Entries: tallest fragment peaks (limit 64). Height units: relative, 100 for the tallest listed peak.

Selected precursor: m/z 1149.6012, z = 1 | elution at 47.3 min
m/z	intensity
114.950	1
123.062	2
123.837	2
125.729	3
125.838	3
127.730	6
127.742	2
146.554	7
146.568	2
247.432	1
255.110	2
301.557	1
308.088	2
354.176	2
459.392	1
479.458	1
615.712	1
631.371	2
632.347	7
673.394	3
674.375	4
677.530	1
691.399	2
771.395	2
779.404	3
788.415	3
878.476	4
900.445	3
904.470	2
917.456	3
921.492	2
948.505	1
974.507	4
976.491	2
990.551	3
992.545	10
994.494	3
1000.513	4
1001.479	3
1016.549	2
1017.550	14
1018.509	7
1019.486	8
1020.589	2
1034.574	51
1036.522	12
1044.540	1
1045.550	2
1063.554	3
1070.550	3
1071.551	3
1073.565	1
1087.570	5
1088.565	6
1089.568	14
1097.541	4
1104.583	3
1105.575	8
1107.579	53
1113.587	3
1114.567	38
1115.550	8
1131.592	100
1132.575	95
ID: DRVFRNETL - near certain, 99%
Calculated monoisotopic mass: 1148.5938 Da
Precursor error: +0.1 ppm
Intensity explained: 54%
Cleavages seen: 8 of 8
Taxon: Homo sapiens
Order not shown by the fragments: none
Fragment annotation:
- 632.35: y5
- 674.38: b5
- 771.40: b6-17
- 779.40: y6
- 788.42: b6
- 878.48: y7
- 900.45: b7-17
- 917.46: b7
- 1001.48: b8-17
- 1017.55: y8-17
- 1018.51: b8
- 1034.57: y8
- 1131.59: precursor-18
- 1132.58: precursor-17

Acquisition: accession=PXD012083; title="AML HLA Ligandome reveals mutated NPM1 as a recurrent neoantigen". Derived from Homo sapiens. Conditions of this sample: clinical group: acute myeloid leukemia; extract: HLA-bound peptides (immunoprecipitation). No digest: the peptides were measured without adding a protease. Dissociation method: HCD.